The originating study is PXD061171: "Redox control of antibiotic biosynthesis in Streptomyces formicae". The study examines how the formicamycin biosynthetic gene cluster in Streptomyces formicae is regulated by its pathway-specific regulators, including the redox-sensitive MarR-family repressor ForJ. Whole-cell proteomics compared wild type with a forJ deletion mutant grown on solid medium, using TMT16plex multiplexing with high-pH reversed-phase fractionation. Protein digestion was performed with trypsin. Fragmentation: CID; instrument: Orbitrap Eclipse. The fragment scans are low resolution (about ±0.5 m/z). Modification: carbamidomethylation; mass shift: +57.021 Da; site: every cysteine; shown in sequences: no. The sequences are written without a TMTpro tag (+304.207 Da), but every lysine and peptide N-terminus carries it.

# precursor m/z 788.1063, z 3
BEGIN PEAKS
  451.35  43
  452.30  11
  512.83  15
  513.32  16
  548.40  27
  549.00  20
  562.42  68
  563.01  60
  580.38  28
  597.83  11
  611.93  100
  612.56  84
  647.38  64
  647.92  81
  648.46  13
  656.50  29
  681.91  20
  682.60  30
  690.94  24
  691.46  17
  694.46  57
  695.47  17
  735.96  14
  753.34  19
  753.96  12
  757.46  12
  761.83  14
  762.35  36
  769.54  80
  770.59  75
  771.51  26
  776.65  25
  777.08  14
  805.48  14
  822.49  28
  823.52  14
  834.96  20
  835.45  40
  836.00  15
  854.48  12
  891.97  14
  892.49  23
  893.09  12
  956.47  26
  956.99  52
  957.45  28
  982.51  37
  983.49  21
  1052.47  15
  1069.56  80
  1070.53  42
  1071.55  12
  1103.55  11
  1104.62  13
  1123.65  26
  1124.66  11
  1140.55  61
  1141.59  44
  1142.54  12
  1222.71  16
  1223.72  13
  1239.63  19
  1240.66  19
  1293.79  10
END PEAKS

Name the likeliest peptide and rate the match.
1. ITHLPTGVVASCQNEK (prob. 0.99)

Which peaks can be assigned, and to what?
451.35 = y1 | 452.30 = y1 13C | 512.83 = b7^2 | 562.42 = b8^2 | 580.38 = y2 | 611.93 = b9^2 | 647.38 = b10^2 | 656.50 = b3 | 681.91 = b11-H2O^2 | 690.94 = b11^2 | 694.46 = y3 | 695.47 = y3 13C | 769.54 = b4 | 805.48 = y4-NH3 | 822.49 = y4 | 823.52 = y4 13C | 835.45 = b13^2 | 891.97 = b14^2 | 956.99 = b15^2 | 982.51 = y5 | 983.49 = y5 13C | 1069.56 = y6 | 1070.53 = y6 13C | 1123.65 = b8 or y7-NH3 | 1140.55 = y7 | 1141.59 = y7 13C | 1222.71 = b9 | 1223.72 = b9 13C | 1239.63 = y8 | 1293.79 = b10

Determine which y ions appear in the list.
y1, y2, y3, y4, y5, y6, y7 and y8.

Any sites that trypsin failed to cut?
Missed sites: 0.

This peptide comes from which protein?
Peptide chain release factor 1 (prfA, A0A291QG51), residues 248 to 263.